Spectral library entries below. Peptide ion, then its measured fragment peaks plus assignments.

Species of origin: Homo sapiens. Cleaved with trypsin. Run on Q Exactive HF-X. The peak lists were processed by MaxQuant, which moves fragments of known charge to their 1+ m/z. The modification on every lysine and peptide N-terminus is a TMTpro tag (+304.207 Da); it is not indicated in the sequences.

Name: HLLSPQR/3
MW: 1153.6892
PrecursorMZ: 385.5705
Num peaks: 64
110.072 35 imm H
112.087 3 imm R-NH3
115.087 4
116.071 3
120.081 3
136.076 2
151.097 1
154.061 1
157.097 4 int(SP-CO)
157.108 2 y1-H2O+
158.092 4 y1-NH3+
167.081 1 int(SP-H2O)
175.119 35 y1+
185.092 3 int(SP)
198.124 2 int(PQ-CO)
199.181 6 int(LL-CO)
200.619 5 y3++
201.123 1 int(LS)
207.141 2
207.643 61
210.277 2
210.285 1
221.640 30 b1++
223.155 2
225.135 1
226.119 13 int(PQ)
227.103 1
227.175 1 int(LL)
230.170 2
243.145 3
248.194 4
264.185 3
268.141 3
269.125 3
278.182 4 b2++
286.151 6 y2-NH3+
303.178 5 y2+
304.230 2
305.214 20 cleaved tag
313.162 2
323.224 3
340.198 4
366.177 5
369.235 1 b4-H2O++
382.220 2 y3-H2O+
383.204 19 y3-NH3+
398.284 1
400.230 27 y3+
414.279 35 a1+
441.272 1
442.274 100 b1+
451.320 1
452.226 2
457.251 4
469.252 2 y4-H2O+
470.236 8 y4-NH3+
487.263 50 y4+
497.246 1
527.364 3 a2+
555.358 12 b2+
570.337 1
582.336 4 y5-H2O+
600.346 37 y5+
713.430 13 y6+
Match confidence: 99%

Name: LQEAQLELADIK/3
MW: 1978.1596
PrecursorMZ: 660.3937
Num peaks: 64
110.072 3
120.081 2
136.076 5
157.134 2 int(LA-CO)
175.119 2
183.077 2
185.129 3 int(LA)
197.129 6
200.103 11 int(AQ)
201.124 2
209.324 3
214.155 2 int(QL-CO)
215.139 8 int(LE-CO)
225.123 4 int(LE-H2O)
230.170 6
232.177 2
233.180 2
241.082 3
242.150 3 int(QL)
243.134 16 int(LE)
274.690 3
296.160 1
300.155 6 int(LAD)
305.214 8 cleaved tag
311.135 3 int(QEA-H2O)
323.225 3
329.146 3 int(QEA)
353.182 3 int(QLE-H2O)
354.165 2
365.182 2
371.192 4 int(QLE)
388.288 3
390.304 3 a1+
418.299 24 b1+
435.325 2
451.320 72 y1+
494.293 7
518.363 3 a2+
546.359 47 b2+
564.405 34 y2+
590.347 2
601.410 6
647.405 4 a3+
658.373 2 b3-NH3+
675.400 100 b3+
679.432 33 y3+
700.432 3
718.445 4 a4+
728.425 4 b4-H2O+
732.458 1 y4-H2O+
746.437 84 b4+
750.469 25 y4+
763.465 10
846.502 7 a5+
856.484 1 b5-H2O+
857.480 2
863.554 9 y5+
874.496 95 b5+
970.556 2 b6-NH3+
974.584 2 y6-H2O+
987.580 10 b6+
992.596 3 y6+
1099.597 2 b7-NH3+
1116.623 18 b7+
Match confidence: 99%

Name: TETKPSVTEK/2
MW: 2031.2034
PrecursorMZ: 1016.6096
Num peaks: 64
173.150 2
175.119 2
230.170 17
232.177 3
233.180 6
300.445 3
305.214 15 cleaved tag
323.225 3
388.288 12
406.262 6 b1+
451.320 17 y1+
534.357 2
535.306 8 b2+
580.363 6 y2+
636.353 6 b3+
653.379 3
681.411 13 y3+
726.931 1 b8++
749.462 2 y8++
780.480 3 y4+
813.982 2 y9++
867.511 2 y5+
907.523 2
908.517 5
911.528 2
912.533 2
913.534 4
946.554 4 y6-H2O+
964.564 48 y6+
1007.606 6 precursor-H2O++
1024.627 3
1040.660 10 a4+
1050.645 5 b4-H2O+
1068.656 37 b4+
1195.688 3
1195.709 4
1234.730 3 b6-H2O+
1252.742 4 b6+
1323.815 6 a7+
1333.797 2 b7-H2O+
1341.790 2
1351.810 8 b7+
1390.798 4
1396.869 8 y7+
1420.758 3
1426.782 2
1452.861 2 b8+
1497.913 3 y8+
1581.903 8 b9+
1626.958 4 y9+
1638.903 2
1646.926 3
1710.937 2
1728.006 6
1800.040 3
1803.051 6
1832.060 3
1853.063 7
1858.078 10
1871.079 39
1873.075 8
1876.091 67
1988.192 2
2032.213 100 precursor+
Match confidence: 99%

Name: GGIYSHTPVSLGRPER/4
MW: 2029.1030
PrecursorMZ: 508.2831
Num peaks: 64
110.072 100 imm H
112.087 4 imm R-NH3
119.049 3
136.076 66 imm Y
166.098 4
169.134 18 int(PV-CO)
175.119 26 y1+
179.093 4
195.088 5
197.103 7 int(SH-CO)
197.129 6 int(PV)
199.108 4 int(TP)
207.088 3 int(SH-H2O)
225.098 17 int(SH)
230.170 4
239.114 10 int(HT)
241.130 5
264.109 3
284.161 4 int(PVS)
305.214 3 cleaved tag
323.225 9
326.146 5 int(SHT)
362.237 5 b1+
384.188 3 y3-NH3+
401.215 13 y3+
419.258 36 b2+
451.320 4
504.348 21 a3+
532.343 50 b3+
597.311 10 y5-NH3+
645.426 4
667.414 5 a4+
695.406 23 b4+
710.395 4 y6-NH3+
754.432 4
764.428 13 b5-H2O+
782.438 27 b5+
797.427 20 y7-NH3+
808.467 4
814.453 11 y7+
836.462 6
854.474 10
891.502 5
896.496 7 y8-NH3+
913.521 6 y8+
950.542 4
974.537 4
993.549 16 y9-NH3+
998.632 8
1010.575 88 y9+
1020.543 4 b7+
1067.596 20
1093.609 4 y10-H2O+
1111.623 26 y10+
1121.606 6
1171.834 4
1214.646 3
1230.671 20 y11-H2O+
1248.680 7 y11+
1317.704 11 y12-H2O+
1335.714 10 y12+
1365.928 5
1480.766 5 y13-H2O+
1498.776 8 y13+
Match confidence: 99%

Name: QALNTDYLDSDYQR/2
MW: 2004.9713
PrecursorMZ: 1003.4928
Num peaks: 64
112.087 3 imm R-NH3
116.071 4
120.081 5
136.076 23 imm Y
143.082 4
155.082 3
158.093 7 y1-NH3+
171.077 8
175.119 43 y1+
181.097 4
216.098 3 int(NT)
226.119 3
230.170 14
232.177 3
233.180 3
251.100 4
268.141 5
269.125 4
284.158 3
286.151 9 y2-NH3+
292.129 8 int(YQ)
303.178 6 y2+
305.214 11 cleaved tag
322.240 4
323.225 4
405.278 12 a1+
432.188 6
433.273 44 b1+
449.215 6 y3-NH3+
466.241 94 y3+
476.316 5 a2+
494.189 3 int(NTDY)
504.311 30 b2+
564.241 4 y4-NH3+
581.269 6 y4+
589.400 5 a3+
617.395 17 b3+
629.322 3
668.300 100 y5+
731.439 11 b4+
766.301 4 y6-NH3+
783.328 9 y6+
832.489 3 b5+
896.411 5 y7+
947.513 22 b6+
994.982 4 precursor-NH3++
1059.475 65 y8+
1110.575 7 b7+
1174.501 5 y9+
1223.658 3 b8+
1275.552 8 y10+
1338.688 6 b9+
1372.563 5 y11-NH3+
1389.593 11 y11+
1502.677 8 y12+
1540.749 4 b11+
1573.715 15 y13+
1773.804 3
1776.819 4
1827.816 13
1832.841 14
1844.844 36
1849.860 57
2005.978 33 precursor+
Match confidence: 99%